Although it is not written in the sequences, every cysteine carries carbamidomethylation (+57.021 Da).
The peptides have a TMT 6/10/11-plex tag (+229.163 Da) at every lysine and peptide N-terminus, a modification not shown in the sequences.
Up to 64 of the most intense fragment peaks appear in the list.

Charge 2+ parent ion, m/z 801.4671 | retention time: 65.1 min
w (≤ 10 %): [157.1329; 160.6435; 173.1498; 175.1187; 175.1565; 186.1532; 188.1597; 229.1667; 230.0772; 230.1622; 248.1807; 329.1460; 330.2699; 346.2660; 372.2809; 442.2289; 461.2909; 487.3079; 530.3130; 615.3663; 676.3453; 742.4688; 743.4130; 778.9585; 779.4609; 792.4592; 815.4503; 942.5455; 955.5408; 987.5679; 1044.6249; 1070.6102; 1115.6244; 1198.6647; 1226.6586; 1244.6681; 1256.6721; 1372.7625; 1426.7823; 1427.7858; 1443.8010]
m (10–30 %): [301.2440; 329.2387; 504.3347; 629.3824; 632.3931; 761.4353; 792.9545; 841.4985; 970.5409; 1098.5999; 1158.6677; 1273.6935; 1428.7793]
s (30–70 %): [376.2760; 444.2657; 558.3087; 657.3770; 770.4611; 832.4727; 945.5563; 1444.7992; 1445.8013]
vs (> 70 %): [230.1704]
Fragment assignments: 376.2760 y1 +K, 504.3347 y2 +Q, 632.3931 y3 +Q, 761.4353 y4 +E, 832.4727 y5 +A, 945.5563 y6 +L, 1044.6249 y7 +V, 1158.6677 y8 +N, 1273.6935 y9 +D, 329.2387 b1 +V, 444.2657 b2 +D, 558.3087 b3 +N, 657.3770 b4 +V, 770.4611 b5 +L, 841.4985 b6 +A, 970.5409 b7 +E, 1098.5999 b8 +Q, 1226.6586 b9 +Q, 487.3079 y2-17, 615.3663 y3-17, 815.4503 y5-17, 1256.6721 y9-17, 301.2440 a1, 530.3130 a3, 629.3824 a4, 742.4688 a5, 942.5455 a7, 1070.6102 a8, 1198.6647 a9, 792.4592 parent-18^2, 792.9545 parent-17^2, 230.0772 internal DN, 329.1460 internal DNV, 442.2289 internal DNVL, 230.1704 intact tag
Putative peptide: VDNVLAEQQK (99%)
Modified residues: only the fixed ones | Elemental formula: C64[13C]8H122N16[15N]2O22 | Calculated monoisotopic mass: 1600.9190 Da | Precursor error: +0.4 ppm | Intensity explained: 76% | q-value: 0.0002 | Residues the ladder does not order: none

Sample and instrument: The sample was taken from Synechococcus elongatus PCC 7942 = FACHB-805. Conditions of this sample: strain: PCC 7942; time: dawn; extract: soluble supernatant fraction. Proteolytic enzyme: trypsin. Spectra from Orbitrap Fusion Lumos, fragmentation method HCD.